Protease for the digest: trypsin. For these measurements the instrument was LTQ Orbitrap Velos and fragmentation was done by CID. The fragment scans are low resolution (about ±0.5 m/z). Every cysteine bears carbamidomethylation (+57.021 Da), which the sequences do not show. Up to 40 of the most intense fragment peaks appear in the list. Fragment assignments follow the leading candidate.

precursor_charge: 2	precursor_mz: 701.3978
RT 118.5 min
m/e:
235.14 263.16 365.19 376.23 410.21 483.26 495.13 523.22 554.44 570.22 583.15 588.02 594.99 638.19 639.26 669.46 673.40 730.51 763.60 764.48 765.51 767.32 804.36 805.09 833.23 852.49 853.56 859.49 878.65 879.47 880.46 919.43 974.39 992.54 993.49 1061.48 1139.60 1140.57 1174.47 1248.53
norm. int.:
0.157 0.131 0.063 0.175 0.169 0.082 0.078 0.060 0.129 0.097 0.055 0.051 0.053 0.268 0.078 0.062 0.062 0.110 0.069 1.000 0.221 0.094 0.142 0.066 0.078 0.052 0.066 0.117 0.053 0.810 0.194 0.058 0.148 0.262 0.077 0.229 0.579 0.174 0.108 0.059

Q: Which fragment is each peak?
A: 235.14 [a2]; 263.16 [b2]; 410.21 [b3]; 483.26 [y5]; 495.13 [a4]; 523.22 [b4]; 554.44 [y6]; 570.22 [y11^2]; 638.19 [b5]; 639.26 [b5 M+1]; 764.48 [y8]; 765.51 [y8 M+1]; 879.47 [y9]; 880.46 [y9 M+1]; 919.43 [b8]; 992.54 [y10]; 993.49 [y10 M+1]; 1139.60 [y11]; 1140.57 [y11 M+1]

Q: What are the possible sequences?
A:
1) YVFLDPLAGAVTK(+8.01), 0.99

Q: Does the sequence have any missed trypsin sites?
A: Missed cleavages: none.

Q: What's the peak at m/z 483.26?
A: It is y5 at m/z 483.26: the last 5 residues (GAVTK), charge 1+.

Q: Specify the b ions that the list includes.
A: b2, b3, b4, b5 and b8.

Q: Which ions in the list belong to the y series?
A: y5, y6, y8, y9, y10 and y11.